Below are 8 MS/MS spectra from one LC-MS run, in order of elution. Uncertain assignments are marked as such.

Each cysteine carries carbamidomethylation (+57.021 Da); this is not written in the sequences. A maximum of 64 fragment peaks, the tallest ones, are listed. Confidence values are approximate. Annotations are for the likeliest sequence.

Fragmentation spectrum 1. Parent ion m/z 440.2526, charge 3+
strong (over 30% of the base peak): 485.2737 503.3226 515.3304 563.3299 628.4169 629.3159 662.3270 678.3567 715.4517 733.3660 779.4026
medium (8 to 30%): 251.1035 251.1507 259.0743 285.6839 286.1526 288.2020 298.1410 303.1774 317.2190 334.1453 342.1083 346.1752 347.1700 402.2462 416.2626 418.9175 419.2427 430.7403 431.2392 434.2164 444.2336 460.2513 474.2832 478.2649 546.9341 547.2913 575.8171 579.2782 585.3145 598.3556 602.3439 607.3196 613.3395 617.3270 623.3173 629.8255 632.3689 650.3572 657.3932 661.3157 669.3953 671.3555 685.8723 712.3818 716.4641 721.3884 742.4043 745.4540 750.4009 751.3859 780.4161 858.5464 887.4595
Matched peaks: 317.22 -> y3; 418.92 -> precursor-64^3; 485.27 -> b4; 503.32 -> y5; 598.36 -> b5; 650.36 -> y6; 657.39 -> y7-64; 669.40 -> b6; 721.39 -> y7
Putative peptide: KLNEIAM(+15.99)SVIGK - good, 90%
Theoretical neutral mass: 1317.7326 Da
Source protein: Uncharacterized protein (MXAN_2457, Q1D9J3)

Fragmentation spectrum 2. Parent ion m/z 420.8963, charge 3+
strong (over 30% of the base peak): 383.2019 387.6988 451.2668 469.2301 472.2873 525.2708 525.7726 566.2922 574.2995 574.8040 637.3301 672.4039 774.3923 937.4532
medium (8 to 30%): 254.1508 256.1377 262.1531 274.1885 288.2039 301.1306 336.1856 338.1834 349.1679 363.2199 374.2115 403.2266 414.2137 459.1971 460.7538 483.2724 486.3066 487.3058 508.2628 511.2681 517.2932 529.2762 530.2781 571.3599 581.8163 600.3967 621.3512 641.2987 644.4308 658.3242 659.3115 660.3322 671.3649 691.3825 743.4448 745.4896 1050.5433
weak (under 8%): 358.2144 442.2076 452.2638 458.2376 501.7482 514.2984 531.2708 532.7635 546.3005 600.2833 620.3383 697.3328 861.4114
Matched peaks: 301.13 -> internal YH; 338.18 -> y2; 383.20 -> y9^3; 387.70 -> y6^2; 414.21 -> internal LYH; 451.27 -> y3; 469.23 -> y7^2; 511.27 -> internal PLYH; 525.77 -> y8^2; 566.29 -> y4; 574.30 -> y9^2; 574.80 -> y9^2+i; 637.33 -> y5; 697.33 -> internal PLYHAD; 774.39 -> y6; 937.45 -> y7; 1050.54 -> y8
Putative peptide: IPLYHADLYR - firm, 99%
Theoretical neutral mass: 1259.6663 Da
Source protein: tRNA threonylcarbamoyladenosine biosynthesis protein TsaE (MXAN_4348, Q1D4A2)

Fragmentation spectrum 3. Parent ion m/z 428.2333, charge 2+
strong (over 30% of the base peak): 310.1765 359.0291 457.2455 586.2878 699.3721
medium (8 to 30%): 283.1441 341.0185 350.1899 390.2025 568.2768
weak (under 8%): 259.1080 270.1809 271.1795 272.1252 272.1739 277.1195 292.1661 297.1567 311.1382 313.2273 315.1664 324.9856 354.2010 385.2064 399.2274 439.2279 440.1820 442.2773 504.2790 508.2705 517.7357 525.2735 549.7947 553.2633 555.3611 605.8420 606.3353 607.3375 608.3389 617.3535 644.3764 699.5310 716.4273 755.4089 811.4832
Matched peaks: 259.11 -> internal EF-18; 270.18 -> b3; 277.12 -> internal EF; 283.14 -> internal FY-28; 292.17 -> y2-18; 310.18 -> y2; 311.14 -> internal FY; 350.19 -> y5^2; 390.20 -> internal IEF; 399.23 -> b4; 440.18 -> internal EFY; 457.25 -> y3; 553.26 -> internal IEFY; 568.28 -> y4-18; 586.29 -> y4; 699.37 -> y5
Putative peptide: GVIEFYK - firm, 99%
Theoretical neutral mass: 854.4538 Da
Source protein: Cysteine desulfurase IscS (iscS, Q1D2G6)

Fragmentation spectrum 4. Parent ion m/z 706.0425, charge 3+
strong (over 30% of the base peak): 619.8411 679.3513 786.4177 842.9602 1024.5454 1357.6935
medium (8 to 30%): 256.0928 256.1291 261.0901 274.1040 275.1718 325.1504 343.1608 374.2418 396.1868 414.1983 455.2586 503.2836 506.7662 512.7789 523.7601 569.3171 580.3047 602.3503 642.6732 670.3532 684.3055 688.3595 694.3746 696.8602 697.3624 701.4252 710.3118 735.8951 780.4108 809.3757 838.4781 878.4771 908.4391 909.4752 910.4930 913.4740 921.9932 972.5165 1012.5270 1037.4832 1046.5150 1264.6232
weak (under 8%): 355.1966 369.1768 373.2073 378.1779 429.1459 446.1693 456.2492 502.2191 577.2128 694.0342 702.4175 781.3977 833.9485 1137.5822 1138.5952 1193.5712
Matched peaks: 256.13 -> b3-18; 343.16 -> b4-18; 373.21 -> internal TSAL; 414.20 -> b5-18; 523.76 -> y10^2; 580.30 -> y11^2; 670.35 -> y13-18^2; 679.35 -> y13^2; 735.90 -> y14^2; 780.41 -> y8; 786.42 -> y15^2; 833.95 -> y16-18^2; 842.96 -> y16^2; 878.48 -> y17^2; 913.47 -> y18-17^2; 921.99 -> y18^2; 972.52 -> y19^2; 1046.52 -> y10; 1357.69 -> y13
Putative peptide: ATTSALTLPTLHESTTSSGLK - firm, 99%
Theoretical neutral mass: 2115.1059 Da
Source protein: Peptidase, M16 (Pitrilysin) family (MXAN_3713, Q1D624)

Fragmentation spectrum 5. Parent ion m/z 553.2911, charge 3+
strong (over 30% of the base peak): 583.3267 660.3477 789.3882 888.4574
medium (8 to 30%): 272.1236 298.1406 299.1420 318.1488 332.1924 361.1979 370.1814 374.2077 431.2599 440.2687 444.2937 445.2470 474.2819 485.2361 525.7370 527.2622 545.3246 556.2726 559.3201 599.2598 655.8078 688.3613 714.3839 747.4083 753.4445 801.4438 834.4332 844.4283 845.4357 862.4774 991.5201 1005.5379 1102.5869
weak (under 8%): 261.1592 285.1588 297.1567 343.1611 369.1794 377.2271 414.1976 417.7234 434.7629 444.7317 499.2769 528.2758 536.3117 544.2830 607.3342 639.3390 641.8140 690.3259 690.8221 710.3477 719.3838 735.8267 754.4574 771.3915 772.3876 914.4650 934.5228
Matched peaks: 285.16 -> b4; 332.19 -> y3; 431.26 -> y4; 485.24 -> b6; 528.28 -> a7; 556.27 -> b7; 559.32 -> y5; 688.36 -> y6; 710.35 -> b9; 801.44 -> y7; 1005.54 -> y9; 1102.59 -> y10
Putative peptide: AAAAAEAPGFLEQVGQK - firm, 99%
Theoretical neutral mass: 1656.8471 Da
Source protein: arsenite-transporting ATPase (MXAN_4041, Q1D553)

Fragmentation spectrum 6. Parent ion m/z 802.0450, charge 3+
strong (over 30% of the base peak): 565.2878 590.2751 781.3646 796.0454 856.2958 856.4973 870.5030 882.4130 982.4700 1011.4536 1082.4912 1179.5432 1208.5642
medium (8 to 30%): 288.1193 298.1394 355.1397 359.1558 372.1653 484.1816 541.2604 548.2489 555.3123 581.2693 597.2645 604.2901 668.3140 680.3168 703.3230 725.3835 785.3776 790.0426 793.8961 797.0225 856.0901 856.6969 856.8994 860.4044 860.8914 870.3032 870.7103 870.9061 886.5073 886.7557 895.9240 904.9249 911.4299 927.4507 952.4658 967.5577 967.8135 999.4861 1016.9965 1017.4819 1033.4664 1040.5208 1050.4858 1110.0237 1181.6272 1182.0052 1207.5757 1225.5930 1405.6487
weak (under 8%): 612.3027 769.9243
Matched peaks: 298.14 -> internal APE; 355.14 -> b3-17; 372.17 -> b3; 484.18 -> b4-17; 565.29 -> y4; 581.27 -> y10-18^2; 590.28 -> y10^2; 597.26 -> b5-17; 604.29 -> b11-18^2; 680.32 -> y5; 703.32 -> y12^2; 781.36 -> y6; 796.05 -> precursor-18^3; 860.40 -> y15^2; 882.41 -> y7; 895.92 -> y16^2; 911.43 -> b8-17; 952.47 -> y17^2; 982.47 -> b9-17; 999.49 -> b9; 1011.45 -> y8; 1017.00 -> y18^2; 1082.49 -> y9; 1110.02 -> y19^2; 1179.54 -> y10; 1207.58 -> b11-18; 1208.56 -> b11-17; 1225.59 -> b11; 1405.65 -> y12
Putative peptide: QGWELAKDAPEPAETTDGFWR - firm, 99%
Theoretical neutral mass: 2403.1131 Da
Source protein: DUF4139 domain-containing protein (MXAN_0657, Q1DEJ8)

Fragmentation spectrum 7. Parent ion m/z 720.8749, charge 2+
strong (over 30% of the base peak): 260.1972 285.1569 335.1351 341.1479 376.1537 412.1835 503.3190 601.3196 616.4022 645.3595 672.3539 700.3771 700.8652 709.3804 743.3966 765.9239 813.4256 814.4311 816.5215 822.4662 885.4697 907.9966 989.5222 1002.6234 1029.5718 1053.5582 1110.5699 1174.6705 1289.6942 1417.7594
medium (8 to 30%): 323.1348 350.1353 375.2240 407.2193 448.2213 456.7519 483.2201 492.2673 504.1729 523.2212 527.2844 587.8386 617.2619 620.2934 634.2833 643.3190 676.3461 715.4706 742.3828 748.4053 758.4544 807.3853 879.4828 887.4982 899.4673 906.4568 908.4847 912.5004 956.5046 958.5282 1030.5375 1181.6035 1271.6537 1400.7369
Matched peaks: 323.13 -> b4-18; 341.15 -> b4; 412.18 -> b5; 483.22 -> b6; 758.45 -> y7; 887.50 -> y8; 958.53 -> y9; 1029.57 -> y10
Putative peptide: (-17.03)-QATGAAAELTQLAGR - good, 90%
Theoretical neutral mass: 1439.7369 Da

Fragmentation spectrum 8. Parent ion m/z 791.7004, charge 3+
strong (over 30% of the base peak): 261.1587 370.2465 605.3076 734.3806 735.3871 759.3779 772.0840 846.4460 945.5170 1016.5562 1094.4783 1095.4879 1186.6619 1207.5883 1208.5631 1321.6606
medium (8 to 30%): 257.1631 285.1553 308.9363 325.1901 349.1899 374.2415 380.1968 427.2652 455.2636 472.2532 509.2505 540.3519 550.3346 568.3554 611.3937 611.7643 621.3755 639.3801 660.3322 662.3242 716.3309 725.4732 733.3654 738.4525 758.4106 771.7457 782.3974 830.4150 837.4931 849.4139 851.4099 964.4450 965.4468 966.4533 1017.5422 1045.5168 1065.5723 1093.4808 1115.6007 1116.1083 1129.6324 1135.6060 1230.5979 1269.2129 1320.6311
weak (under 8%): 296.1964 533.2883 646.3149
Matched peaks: 380.20 -> y6^2; 533.29 -> y4; 662.32 -> y5; 759.38 -> b7; 830.42 -> y7
Putative peptide: GMPQVFVGTGGMAYM(+15.99)APELMNR - speculative, 30%; alternatively GMPQVFVGTGGM(+15.99)AYMAPELMNR - speculative, 20%; alternatively GM(+15.99)PQVFVGTGGMAYMAPELMNR - speculative, 10%
Localization is not certain.

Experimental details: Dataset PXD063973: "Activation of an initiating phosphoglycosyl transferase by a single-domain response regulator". Material from Myxococcus xanthus DK 1622 was analysed. Conditions of this sample: strain: DK1622 background; material: cells. Proteolytic enzyme: trypsin. The fragmentation method was HCD, and the measurements were made on Orbitrap Exploris 480.